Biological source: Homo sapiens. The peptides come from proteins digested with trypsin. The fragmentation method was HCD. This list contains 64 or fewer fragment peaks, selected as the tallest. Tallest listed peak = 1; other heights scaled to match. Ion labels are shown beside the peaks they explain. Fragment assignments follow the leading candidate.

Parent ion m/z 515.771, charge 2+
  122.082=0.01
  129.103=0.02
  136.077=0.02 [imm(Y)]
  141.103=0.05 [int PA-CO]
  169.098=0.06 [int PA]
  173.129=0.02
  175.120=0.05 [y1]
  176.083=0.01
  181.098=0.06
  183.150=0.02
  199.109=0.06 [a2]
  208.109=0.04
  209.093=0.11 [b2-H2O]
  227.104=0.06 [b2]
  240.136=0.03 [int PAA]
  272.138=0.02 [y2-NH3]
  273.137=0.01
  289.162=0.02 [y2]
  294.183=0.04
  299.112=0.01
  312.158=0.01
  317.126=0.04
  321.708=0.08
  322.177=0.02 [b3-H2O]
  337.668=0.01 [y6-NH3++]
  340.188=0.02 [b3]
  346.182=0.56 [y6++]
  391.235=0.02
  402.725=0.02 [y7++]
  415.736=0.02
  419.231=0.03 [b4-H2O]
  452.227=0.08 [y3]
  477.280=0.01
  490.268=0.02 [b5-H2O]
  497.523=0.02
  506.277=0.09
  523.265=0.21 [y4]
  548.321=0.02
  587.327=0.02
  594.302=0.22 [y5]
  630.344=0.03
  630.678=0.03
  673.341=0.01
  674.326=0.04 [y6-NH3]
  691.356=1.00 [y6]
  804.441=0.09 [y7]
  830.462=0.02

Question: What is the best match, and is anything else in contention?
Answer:
1) Q(+0.98)PIPAAYNR	99%

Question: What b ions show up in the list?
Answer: b2 and b3.

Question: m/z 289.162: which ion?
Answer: The ion y2 gives the peak at m/z 289.162; it corresponds to the last 2 residues (NR), charge 1+.